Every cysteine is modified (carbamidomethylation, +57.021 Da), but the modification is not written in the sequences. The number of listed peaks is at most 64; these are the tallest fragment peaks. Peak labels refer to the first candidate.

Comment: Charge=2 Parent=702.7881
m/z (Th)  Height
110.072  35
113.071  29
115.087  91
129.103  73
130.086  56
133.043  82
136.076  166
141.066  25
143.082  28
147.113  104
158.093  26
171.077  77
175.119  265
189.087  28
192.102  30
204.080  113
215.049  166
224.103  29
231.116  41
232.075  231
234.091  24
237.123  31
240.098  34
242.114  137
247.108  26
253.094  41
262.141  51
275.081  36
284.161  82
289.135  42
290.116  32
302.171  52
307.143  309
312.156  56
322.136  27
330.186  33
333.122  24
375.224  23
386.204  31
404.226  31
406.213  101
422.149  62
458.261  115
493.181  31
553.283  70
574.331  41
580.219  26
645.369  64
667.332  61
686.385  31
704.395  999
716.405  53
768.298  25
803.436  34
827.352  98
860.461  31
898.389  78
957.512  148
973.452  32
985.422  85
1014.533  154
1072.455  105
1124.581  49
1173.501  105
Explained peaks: 147.11: y1 | 307.14: y2 | 406.21: y3 | 553.28: y4 | 827.35: y6 | 898.39: y7 | 985.42: y8 | 1072.46: y9 | 1173.50: y10 | 232.08: b2 | 333.12: b3 | 129.10: y1-18 | 130.09: y1-17 | 289.14: y2-18 | 290.12: y2-17 | 204.08: a2 | 422.15: int. CNF | 133.04: Imm-C(cam)
Possible peptides:
* ACTSSACNFVCK - 99%
Modified residues: only the fixed ones
Matched intensity: 33%
Backbone bonds with an ion: 9 of 11
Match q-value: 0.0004
Neutral mass: 1403.562 Da
Order not fixed by the main ion series: A1-C2, C7-N8

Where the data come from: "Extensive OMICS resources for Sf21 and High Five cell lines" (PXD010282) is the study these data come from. Species in the dataset: Spodoptera frugiperda and Trichoplusia ni. Conditions of this sample: strain: Sf21; material: cells; extract: tryptic peptides, high pH reversed-phase prefractionated; method: MaxQuant Andromeda peak list, HCD FTMS. The digestion used trypsin. The peak lists were processed by MaxQuant, which moves fragments of known charge to their 1+ m/z.